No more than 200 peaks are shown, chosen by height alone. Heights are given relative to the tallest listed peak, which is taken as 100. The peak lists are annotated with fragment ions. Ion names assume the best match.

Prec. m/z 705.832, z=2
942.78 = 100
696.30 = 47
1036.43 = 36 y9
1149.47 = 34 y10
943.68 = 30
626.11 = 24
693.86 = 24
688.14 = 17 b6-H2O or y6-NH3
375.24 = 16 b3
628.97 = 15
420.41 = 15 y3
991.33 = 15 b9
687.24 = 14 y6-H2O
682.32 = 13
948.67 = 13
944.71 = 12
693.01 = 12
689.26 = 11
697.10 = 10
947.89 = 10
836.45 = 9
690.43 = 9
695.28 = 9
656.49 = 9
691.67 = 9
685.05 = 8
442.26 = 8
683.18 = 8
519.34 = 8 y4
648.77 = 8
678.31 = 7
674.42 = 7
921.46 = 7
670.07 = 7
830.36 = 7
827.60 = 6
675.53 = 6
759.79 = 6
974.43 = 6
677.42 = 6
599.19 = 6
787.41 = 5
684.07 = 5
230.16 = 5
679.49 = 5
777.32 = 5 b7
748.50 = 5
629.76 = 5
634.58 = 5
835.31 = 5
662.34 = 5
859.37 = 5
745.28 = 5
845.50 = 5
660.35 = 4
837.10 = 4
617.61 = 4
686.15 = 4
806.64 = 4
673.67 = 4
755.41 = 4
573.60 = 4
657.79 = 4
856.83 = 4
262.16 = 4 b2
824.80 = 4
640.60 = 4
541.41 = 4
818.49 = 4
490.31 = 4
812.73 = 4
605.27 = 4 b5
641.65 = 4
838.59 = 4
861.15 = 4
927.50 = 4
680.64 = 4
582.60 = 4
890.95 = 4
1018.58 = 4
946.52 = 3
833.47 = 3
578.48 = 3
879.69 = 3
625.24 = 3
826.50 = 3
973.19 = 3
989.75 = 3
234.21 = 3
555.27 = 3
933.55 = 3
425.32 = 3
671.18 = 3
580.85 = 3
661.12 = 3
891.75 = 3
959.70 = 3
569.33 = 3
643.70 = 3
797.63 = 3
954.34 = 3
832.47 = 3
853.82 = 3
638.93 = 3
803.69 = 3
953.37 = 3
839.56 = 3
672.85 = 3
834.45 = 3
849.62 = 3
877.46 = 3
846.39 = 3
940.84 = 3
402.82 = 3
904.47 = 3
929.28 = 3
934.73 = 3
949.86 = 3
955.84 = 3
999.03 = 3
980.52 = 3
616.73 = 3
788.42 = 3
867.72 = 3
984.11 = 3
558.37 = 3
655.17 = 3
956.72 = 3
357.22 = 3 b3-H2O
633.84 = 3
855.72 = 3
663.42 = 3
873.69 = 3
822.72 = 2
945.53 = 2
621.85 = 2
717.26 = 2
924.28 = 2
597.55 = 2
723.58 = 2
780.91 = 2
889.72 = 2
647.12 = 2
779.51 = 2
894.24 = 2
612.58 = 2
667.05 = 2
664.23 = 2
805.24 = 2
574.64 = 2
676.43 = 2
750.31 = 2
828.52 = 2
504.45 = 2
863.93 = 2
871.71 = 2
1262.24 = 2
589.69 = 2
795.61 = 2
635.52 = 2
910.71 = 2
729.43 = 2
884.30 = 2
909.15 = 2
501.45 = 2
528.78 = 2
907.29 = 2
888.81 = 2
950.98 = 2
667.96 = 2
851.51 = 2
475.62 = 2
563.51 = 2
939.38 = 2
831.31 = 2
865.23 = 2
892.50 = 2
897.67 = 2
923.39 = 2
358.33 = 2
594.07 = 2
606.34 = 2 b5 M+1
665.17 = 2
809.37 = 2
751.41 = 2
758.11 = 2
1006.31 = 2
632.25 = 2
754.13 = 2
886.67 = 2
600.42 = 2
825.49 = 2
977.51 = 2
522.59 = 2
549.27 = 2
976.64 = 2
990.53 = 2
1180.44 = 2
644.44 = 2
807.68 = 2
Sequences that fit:
1. NFIDDTADVSWK | very high
Modifications: none | Theoretical neutral mass: 1409.6463 Da | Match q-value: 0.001 | Precursor neutral mass: 1409.649 Da | Order not fixed by the main ion series: N1-F2, T6-A7, S10-K12

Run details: Species in the dataset: Bathymodiolus thermophilus and Bathymodiolus azoricus. The sample: material: gill tissue. enzyme=trypsin. Fragment m/z values are accurate only to about 0.5.